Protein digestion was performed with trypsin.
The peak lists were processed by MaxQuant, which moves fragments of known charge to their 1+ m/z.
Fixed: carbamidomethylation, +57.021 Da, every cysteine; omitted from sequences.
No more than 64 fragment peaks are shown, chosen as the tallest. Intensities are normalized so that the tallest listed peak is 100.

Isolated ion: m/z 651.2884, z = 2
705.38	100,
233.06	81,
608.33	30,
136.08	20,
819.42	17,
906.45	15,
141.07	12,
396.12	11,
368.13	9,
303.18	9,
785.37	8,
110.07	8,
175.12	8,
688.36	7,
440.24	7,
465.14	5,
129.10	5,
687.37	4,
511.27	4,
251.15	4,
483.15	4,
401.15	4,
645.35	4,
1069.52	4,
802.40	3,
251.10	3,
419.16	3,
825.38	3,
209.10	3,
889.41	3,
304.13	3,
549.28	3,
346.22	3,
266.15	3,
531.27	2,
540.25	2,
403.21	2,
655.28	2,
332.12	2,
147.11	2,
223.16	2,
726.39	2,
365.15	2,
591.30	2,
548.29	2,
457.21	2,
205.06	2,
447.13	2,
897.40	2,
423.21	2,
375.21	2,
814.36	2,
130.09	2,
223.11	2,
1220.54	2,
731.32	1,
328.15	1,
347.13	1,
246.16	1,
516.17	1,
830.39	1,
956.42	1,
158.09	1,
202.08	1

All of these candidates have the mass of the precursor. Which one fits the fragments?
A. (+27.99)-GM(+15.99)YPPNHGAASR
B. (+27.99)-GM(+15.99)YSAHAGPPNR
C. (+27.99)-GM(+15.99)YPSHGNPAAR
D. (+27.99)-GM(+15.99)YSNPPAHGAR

The answer is (+27.99)-GM(+15.99)YSNPPAHGAR, option D.

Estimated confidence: 90%
Fragment assignments: [(110.07, "H immonium"), (136.08, "Y immonium"), (158.09, "y1-NH3"), (175.12, "y1"), (202.08, "int. SN"), (205.06, "a2"), (209.10, "int. AH"), (223.11, "int. YS-CO"), (233.06, "b2"), (246.16, "y2"), (251.10, "int. YS"), (266.15, "int. PPA"), (303.18, "y3"), (332.12, "b3-CH4SO"), (347.13, "int. YSN-H2O"), (365.15, "int. YSN"), (368.13, "a3"), (396.12, "b3"), (403.21, "int. PPAH"), (419.16, "b4-CH4SO"), (423.21, "y4-NH3"), (440.24, "y4"), (465.14, "b4-H2O"), (483.15, "b4"), (511.27, "y5"), (531.27, "int. PPAHGA"), (591.30, "y6-NH3"), (608.33, "y6"), (688.36, "y7-NH3"), (705.38, "y7"), (802.40, "y8-NH3"), (819.42, "y8"), (906.45, "y9"), (1069.52, "y10")]